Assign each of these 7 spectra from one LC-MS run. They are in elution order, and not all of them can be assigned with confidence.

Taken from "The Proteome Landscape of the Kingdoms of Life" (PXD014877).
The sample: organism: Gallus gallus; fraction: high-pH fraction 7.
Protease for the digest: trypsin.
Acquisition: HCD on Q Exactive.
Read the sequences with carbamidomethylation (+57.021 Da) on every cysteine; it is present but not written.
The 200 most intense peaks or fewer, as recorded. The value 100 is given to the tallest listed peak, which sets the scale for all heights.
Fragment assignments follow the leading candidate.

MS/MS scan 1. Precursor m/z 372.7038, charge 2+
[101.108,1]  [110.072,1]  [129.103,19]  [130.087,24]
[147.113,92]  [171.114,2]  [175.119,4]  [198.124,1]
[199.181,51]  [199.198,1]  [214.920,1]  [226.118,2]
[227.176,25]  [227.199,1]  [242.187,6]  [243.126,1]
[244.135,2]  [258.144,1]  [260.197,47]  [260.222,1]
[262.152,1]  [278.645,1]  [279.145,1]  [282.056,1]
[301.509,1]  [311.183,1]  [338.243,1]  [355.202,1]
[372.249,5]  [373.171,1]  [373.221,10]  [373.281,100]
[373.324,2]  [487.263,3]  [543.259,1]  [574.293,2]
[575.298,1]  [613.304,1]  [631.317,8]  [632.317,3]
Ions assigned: y1 175.12 | y2 262.15 | y4 487.26 | y4(2+) 244.14 | y5 574.29 | y6 631.32 | b2 171.11 | b3 258.14 | b4 355.20 | y5-H2O(2+) 278.65 | y6-H2O 613.30 | y5-H2O(2+)+i 279.15 | y5+i 575.30 | y6+i 632.32
Call: IGSPQSR
Estimated probability: 80%
Competing matches: LGSPQSR (5%)
Mass alone cannot separate the I and L versions.
Observed mass: 743.393 Da

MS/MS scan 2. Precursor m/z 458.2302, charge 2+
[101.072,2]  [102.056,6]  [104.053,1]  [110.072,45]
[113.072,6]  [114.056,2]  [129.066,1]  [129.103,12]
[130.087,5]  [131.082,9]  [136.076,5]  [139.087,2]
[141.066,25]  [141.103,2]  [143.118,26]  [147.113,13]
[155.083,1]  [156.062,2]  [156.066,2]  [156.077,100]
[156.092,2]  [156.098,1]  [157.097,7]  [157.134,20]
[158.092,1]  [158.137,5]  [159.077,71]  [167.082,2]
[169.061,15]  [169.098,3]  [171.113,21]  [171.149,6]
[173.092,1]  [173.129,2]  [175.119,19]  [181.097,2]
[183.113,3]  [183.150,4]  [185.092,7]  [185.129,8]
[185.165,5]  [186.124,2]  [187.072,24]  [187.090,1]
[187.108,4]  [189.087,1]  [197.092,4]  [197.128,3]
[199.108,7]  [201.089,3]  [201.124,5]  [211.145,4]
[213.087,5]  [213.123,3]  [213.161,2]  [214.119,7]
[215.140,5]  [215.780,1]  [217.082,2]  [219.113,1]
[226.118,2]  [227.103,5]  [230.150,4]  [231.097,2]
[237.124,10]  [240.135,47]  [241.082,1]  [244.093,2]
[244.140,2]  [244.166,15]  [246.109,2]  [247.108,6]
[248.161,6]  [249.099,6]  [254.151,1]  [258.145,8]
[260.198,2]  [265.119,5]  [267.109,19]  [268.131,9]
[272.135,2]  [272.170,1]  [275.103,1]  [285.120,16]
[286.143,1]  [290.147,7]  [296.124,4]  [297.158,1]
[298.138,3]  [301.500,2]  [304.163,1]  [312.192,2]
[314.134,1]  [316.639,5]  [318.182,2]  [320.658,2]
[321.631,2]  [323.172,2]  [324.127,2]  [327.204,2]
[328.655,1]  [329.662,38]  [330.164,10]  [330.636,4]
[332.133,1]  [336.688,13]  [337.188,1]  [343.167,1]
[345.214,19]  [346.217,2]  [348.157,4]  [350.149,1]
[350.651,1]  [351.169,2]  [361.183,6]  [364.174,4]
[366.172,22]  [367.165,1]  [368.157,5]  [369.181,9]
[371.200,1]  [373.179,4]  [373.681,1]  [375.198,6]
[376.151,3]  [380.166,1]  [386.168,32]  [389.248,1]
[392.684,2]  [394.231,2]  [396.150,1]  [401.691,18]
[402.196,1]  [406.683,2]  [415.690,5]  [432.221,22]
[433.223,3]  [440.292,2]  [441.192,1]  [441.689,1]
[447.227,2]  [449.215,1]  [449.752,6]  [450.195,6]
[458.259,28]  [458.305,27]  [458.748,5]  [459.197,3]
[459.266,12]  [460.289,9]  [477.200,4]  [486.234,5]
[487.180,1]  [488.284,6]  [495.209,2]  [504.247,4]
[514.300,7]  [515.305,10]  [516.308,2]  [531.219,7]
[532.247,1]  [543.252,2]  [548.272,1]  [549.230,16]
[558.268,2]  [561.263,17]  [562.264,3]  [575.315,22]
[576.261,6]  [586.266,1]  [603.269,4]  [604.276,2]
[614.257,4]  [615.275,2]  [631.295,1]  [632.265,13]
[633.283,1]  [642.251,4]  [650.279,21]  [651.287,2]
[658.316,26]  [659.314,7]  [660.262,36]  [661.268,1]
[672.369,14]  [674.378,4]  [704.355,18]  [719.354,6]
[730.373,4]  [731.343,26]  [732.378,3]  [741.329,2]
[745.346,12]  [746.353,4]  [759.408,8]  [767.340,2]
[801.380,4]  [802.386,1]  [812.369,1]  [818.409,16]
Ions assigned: y1 175.12 | y2 290.15 | y3 361.18 | y4 432.22 | y5 561.26 | y6 658.32 | y6(2+) 329.66 | y7 745.35 | y7(2+) 373.18 | b2 171.11 | b3 258.15 | y1-NH3 158.09 | y2-H2O 272.14 | y5-H2O 543.25 | y6-H2O(2+) 320.66 | y7-H2O(2+) 364.17 | b3-H2O 240.14 | a2 143.12 | a3 230.15 | int. SPE-H2O 296.12 | int. PEA 298.14 | int. SPE 314.13 | E immonium 102.06 | y6(2+)+i 330.16 | y7(2+)+i 373.68 | y4+i 433.22 | y5+i 562.26 | y6+i 659.31 | y7+i 746.35
Call: GLSPEAADR
Estimated probability: 95%
Competing matches: -
Observed mass: 914.446 Da
Order not fixed by the main ion series: G1-L2

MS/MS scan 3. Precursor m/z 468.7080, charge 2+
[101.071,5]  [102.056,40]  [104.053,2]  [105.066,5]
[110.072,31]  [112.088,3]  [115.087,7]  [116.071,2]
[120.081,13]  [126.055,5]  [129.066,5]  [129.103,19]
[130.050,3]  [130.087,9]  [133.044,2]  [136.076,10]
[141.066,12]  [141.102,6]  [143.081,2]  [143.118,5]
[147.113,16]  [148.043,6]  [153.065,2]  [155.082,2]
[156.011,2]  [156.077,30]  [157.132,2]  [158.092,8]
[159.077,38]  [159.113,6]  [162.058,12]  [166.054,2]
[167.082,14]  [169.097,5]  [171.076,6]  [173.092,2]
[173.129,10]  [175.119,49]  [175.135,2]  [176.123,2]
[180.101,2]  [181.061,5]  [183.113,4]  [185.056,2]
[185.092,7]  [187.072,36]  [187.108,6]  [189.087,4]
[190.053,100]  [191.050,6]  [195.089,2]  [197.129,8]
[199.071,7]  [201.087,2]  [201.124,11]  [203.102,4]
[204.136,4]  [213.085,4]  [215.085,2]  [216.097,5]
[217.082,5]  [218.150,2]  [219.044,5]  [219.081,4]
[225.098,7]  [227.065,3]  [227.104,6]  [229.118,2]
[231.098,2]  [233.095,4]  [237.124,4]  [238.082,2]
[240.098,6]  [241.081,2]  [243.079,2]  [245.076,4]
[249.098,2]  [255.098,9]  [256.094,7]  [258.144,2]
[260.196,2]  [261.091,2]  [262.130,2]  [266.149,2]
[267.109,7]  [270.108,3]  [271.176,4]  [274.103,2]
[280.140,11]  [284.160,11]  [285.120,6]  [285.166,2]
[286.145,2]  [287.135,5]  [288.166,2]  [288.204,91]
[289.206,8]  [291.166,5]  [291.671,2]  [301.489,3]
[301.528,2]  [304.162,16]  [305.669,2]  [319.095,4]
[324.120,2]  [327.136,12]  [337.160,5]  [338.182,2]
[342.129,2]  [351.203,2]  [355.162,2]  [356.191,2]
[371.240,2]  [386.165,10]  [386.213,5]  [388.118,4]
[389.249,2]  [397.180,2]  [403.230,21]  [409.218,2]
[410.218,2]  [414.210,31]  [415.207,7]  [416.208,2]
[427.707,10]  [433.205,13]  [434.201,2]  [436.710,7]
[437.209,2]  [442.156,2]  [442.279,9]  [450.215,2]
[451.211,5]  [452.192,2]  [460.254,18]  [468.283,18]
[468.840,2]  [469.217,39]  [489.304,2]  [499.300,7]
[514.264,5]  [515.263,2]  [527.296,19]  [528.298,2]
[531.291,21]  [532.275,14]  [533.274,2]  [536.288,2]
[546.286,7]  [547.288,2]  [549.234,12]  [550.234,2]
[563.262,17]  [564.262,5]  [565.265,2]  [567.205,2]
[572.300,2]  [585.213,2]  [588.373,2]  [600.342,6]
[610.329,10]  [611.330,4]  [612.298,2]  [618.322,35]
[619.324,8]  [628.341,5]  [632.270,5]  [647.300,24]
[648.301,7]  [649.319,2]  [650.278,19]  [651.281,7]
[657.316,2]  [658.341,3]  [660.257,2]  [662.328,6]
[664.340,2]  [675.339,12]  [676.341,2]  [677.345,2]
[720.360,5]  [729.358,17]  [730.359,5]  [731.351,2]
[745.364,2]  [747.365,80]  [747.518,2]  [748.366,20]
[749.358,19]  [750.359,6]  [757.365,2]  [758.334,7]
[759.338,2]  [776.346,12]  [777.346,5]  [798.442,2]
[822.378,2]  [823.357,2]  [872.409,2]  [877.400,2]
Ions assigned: y1 175.12 | y2 288.20 | y3 403.23 | y4 460.25 | y5 531.29 | y5(2+) 266.15 | y6 618.32 | y7 747.37 | b1 190.05 | b2 319.10 | y1-NH3 158.09 | y2-NH3 271.18 | y5-NH3 514.26 | y7-H2O 729.36 | b2-CH4SO 255.10 | b3-CH4SO 342.13 | b3-H2O 388.12 | b6-CH4SO 585.21 | a1 162.06 | precursor-CH4SO(2+) 436.71 | int. SAG 216.10 | E immonium 102.06 | M immonium 104.05 | R-NH3 immonium 112.09 | y1+i 176.12 | y2+i 289.21 | precursor-CH4SO(2+)+i 437.21 | y5-NH3+i 515.26 | y6+i 619.32 | y7-H2O+i 730.36 | y7+i 748.37
Call: (+42.01)-M(+15.99)ESAGDLR
Estimated probability: 98%
Competing matches: -
Protein's organism: Gallus gallus
Observed mass: 935.401 Da
Order not fixed by the main ion series: none
Further peaks fit a co-eluting peptide: RAGELTEDEVER, charge 3, m/z 468.56; its peaks: b3 285.17 | y2 304.16 | b4 414.21 | b5 527.30 | y4 532.28 | b6 628.34 | y5 647.30 | y6 776.35 | b8 872.41

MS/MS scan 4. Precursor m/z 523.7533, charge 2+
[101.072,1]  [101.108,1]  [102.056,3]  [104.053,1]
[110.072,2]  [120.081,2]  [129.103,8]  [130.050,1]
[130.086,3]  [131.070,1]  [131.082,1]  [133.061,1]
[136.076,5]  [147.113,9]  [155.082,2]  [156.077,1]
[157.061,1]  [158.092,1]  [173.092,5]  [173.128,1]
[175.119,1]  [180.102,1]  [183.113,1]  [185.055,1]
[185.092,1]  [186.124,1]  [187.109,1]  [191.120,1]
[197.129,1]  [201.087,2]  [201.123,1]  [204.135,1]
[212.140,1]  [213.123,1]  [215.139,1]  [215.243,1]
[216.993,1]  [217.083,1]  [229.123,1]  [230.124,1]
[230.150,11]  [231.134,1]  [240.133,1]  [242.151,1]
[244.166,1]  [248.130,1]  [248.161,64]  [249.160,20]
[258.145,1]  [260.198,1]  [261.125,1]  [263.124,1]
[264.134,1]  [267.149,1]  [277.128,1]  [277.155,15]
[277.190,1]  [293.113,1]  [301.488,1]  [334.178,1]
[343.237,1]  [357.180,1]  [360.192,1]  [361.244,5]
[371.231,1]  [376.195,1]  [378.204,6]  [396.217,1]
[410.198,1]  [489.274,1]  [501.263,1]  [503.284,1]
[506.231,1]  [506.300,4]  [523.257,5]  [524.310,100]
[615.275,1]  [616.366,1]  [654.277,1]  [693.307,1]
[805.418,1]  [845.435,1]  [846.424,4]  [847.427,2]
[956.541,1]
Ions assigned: nothing assigned
Call: not identified
Observed mass: 1045.492 Da

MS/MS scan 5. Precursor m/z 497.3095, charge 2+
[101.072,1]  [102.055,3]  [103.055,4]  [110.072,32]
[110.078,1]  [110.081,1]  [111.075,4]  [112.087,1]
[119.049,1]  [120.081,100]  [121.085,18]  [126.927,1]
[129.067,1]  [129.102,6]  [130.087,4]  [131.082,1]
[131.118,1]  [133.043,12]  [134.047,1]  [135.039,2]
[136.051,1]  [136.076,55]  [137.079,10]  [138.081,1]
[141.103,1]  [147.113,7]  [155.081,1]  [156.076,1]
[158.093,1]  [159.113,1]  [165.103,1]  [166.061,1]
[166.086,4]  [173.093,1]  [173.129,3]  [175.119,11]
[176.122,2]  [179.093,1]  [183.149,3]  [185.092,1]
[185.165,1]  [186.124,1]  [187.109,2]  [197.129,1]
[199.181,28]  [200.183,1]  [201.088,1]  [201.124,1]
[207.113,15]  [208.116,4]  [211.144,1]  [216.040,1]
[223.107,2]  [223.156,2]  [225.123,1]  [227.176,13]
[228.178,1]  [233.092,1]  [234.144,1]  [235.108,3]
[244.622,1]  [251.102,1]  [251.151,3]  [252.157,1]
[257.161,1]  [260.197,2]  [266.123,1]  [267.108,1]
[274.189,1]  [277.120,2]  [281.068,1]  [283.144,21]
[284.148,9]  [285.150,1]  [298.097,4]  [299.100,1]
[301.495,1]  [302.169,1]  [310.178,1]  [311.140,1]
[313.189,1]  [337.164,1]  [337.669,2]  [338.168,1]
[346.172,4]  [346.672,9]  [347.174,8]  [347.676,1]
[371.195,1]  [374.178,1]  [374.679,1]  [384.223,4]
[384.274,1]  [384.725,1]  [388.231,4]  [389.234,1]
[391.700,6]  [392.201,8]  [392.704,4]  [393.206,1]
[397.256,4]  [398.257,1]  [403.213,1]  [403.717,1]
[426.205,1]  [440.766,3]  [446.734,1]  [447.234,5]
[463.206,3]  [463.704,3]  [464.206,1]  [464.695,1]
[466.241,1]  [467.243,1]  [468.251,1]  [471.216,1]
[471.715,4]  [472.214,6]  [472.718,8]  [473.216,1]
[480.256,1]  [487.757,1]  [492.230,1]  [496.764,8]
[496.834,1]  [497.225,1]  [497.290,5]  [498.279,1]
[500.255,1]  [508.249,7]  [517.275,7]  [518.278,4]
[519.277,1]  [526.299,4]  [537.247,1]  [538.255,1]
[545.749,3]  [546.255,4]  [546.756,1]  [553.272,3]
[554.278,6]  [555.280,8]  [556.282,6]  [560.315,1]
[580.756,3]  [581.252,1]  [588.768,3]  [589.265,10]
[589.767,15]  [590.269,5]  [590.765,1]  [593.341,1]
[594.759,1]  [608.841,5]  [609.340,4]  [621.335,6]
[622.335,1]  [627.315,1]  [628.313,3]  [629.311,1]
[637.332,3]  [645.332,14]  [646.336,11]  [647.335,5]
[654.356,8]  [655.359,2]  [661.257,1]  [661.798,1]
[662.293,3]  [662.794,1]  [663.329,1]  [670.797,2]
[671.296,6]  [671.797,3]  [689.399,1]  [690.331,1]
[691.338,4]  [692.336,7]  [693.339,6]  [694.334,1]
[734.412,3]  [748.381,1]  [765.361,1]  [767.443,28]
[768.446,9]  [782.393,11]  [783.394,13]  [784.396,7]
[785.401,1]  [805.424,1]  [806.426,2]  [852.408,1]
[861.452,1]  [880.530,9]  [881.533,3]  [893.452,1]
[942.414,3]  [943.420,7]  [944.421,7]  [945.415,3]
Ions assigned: y1 147.11 | y2 260.20 | y3 397.26 | y4 526.30 | y5 654.36 | y6 767.44 | y6(2+) 384.22 | y7 880.53 | y7(2+) 440.77 | b2 227.18 | b6 734.41 | y1-H2O 129.10 | y1-NH3 130.09 | y5-NH3 637.33 | a2 199.18 | int. LQE 371.20 | int. LQEH 508.25 | Q immonium 101.07 | E immonium 102.06 | H immonium 110.07 | H immonium+i 111.08 | a2+i 200.18 | b2+i 228.18 | y6(2+)+i 384.73 | y3+i 398.26 | y5+i 655.36 | y6+i 768.45 | y7+i 881.53
Call: ILLQEHIK
Estimated probability: 95%
Competing matches: -
Observed mass: 992.604 Da
Order not fixed by the main ion series: none
Further peaks fit a co-eluting peptide: FYSFCHQENVR, charge 3, m/z 496.22; its peaks: y1 175.12 | y2 274.19 | b2 311.14 | y3 388.23 | y4 517.28 | y5 645.33 | y6 782.39

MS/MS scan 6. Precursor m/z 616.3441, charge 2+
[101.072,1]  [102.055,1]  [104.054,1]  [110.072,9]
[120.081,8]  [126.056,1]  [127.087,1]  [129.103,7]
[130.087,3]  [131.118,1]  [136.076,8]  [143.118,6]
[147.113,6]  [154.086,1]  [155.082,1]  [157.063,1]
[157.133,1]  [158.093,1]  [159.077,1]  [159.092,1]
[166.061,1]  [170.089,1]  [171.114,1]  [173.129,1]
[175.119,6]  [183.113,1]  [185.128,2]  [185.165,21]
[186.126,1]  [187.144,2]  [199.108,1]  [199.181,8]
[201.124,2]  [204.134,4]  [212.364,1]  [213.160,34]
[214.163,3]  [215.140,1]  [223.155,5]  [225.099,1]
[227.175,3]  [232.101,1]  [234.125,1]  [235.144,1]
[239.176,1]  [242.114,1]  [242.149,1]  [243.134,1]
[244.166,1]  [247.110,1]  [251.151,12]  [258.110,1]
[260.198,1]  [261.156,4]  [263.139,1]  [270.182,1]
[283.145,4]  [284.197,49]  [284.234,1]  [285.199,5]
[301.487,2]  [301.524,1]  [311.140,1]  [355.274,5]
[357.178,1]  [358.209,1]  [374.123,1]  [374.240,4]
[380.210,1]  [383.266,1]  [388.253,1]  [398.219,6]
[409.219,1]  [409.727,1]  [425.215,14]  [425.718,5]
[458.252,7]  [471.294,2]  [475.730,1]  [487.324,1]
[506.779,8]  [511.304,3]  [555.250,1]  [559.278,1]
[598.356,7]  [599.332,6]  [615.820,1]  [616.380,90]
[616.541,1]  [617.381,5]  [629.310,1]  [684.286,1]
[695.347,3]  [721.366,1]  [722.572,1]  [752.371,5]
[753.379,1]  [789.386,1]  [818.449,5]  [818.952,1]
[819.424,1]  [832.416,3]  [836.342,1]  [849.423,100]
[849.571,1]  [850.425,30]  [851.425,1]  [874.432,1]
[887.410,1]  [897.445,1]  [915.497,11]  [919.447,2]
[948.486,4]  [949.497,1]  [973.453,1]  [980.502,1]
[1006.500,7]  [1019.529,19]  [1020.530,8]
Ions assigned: y1 175.12 | y3 409.22 | y6 695.35 | y7 752.37 | y8 849.42 | y8(2+) 425.22 | y9 948.49 | y10 1019.53 | b2 213.16 | b3 284.20 | b4 383.27 | y1-NH3 158.09 | a2 185.17 | a4 355.27 | int. PG-CO 127.09 | int. AV-CO 143.12 | int. PG 155.08 | int. IA-CO 157.13 | int. AV 171.11 | int. IA 185.13 | int. PGS 242.11 | Q immonium 101.07 | Y immonium 136.08 | b2+i 214.16 | b3+i 285.20 | y8(2+)+i 425.72 | y7+i 753.38 | y8+i 850.43 | y8+2i 851.43 | y9+i 949.50 | y10+i 1020.53
Call: VIAVPGSQAYAR
Estimated probability: 90%
Competing matches: -
Protein's organism: Gallus gallus
Observed mass: 1230.674 Da
Order not fixed by the main ion series: V1-I2, S7-A9, Y10-A11

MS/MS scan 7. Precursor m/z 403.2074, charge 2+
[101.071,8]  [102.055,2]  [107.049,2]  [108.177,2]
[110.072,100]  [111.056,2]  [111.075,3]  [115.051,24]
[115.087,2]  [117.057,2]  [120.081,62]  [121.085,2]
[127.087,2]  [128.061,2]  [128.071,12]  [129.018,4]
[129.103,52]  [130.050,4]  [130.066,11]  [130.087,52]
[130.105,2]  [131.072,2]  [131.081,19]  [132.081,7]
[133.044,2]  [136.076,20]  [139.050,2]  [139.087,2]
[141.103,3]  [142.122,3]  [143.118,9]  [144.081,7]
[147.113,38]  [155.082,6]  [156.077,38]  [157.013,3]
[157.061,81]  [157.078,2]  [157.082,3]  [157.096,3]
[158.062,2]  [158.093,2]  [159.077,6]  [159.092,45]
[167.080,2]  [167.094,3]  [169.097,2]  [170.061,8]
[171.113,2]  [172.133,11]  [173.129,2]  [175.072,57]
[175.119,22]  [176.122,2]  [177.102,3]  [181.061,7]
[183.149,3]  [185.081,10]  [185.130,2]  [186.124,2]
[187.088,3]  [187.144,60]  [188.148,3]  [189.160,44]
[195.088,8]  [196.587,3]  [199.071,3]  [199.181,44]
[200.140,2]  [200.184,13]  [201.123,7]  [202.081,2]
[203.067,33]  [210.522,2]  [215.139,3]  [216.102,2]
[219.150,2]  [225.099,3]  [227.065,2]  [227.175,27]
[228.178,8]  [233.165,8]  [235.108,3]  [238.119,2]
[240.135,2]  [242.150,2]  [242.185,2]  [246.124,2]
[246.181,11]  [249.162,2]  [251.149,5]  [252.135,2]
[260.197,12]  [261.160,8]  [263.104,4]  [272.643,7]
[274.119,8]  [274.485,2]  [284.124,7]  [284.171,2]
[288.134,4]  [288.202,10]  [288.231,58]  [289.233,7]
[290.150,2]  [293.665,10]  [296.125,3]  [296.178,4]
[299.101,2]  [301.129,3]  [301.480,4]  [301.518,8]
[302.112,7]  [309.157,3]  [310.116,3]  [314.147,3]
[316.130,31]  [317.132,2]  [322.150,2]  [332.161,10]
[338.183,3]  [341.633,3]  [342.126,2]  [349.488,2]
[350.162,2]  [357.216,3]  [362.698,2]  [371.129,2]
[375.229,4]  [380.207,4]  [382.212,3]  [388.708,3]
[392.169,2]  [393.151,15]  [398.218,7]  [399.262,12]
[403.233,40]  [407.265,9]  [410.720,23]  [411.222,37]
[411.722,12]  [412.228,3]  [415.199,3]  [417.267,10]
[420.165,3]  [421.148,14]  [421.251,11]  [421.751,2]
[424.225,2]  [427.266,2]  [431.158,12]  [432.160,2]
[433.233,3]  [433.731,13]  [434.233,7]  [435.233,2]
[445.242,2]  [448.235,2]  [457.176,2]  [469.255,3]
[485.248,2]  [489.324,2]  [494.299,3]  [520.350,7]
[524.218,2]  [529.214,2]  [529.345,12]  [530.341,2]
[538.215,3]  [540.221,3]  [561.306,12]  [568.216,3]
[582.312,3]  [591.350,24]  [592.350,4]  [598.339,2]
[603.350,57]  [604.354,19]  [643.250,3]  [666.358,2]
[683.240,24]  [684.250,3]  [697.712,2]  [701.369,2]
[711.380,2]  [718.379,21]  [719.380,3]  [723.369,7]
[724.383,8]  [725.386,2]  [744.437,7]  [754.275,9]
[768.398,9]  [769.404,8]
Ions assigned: nothing assigned
Call: no confident match
Observed mass: 804.400 Da